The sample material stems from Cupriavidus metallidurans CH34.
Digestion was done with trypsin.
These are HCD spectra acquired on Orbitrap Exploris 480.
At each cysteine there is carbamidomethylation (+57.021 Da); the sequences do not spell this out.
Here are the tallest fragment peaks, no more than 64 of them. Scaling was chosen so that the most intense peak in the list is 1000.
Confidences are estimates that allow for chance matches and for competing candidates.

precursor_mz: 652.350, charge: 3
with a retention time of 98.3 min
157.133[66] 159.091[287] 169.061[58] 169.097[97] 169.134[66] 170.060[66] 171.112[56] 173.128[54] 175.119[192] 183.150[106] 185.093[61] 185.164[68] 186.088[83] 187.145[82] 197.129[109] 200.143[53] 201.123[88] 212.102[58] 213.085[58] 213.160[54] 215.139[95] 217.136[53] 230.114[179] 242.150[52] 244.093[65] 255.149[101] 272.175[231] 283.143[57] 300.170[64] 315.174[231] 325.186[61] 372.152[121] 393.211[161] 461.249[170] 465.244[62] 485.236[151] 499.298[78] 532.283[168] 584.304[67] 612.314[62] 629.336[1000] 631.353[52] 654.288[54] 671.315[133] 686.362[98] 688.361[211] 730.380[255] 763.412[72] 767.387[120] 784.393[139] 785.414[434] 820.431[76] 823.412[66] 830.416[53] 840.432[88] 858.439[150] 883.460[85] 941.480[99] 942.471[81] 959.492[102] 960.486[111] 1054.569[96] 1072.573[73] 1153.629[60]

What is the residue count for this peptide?
The peptide has 18 residues.

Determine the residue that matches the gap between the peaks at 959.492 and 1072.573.
The gap is 113.081, which matches leucine or isoleucine (L/I), residue mass 113.084.

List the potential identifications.
1. WLDQQLVLTQTPAASGAR, probability 0.99

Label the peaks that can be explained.
| m/z | ion |
|---|---|
| 159.091 | immonium W |
| 169.097 | int PA |
| 175.119 | y1+ |
| 185.164 | int LV-CO |
| 187.145 | int LT-CO |
| 197.129 | int LT-H2O |
| 212.102 | int TQ-H2O |
| 213.160 | int LV |
| 215.139 | int LT |
| 230.114 | int TQ |
| 242.150 | int QL |
| 244.093 | int DQ |
| 272.175 | a2+ |
| 300.170 | b2+ |
| 315.174 | y7++ |
| 372.152 | int DQQ |
| 461.249 | y5+ |
| 485.236 | int LDQQ |
| 532.283 | y6+ |
| 612.314 | y7-NH3+ |
| 629.336 | y7+ |
| 654.288 | b5-NH3+ |
| 671.315 | b5+ |
| 730.380 | y8+ |
| 784.393 | b6+ |
| 840.432 | y9-H2O+ |
| 858.439 | y9+ |
| 883.460 | b7+ |
| 941.480 | y10-H2O+ |
| 942.471 | y10-NH3+ |
| 959.492 | y10+ |
| 1054.569 | y11-H2O+ |
| 1072.573 | y11+ |
| 1153.629 | y12-H2O+ |

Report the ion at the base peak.
m/z: 629.336 | Ion: y7+ | Description: the last 7 residues (PAASGAR), charge 1+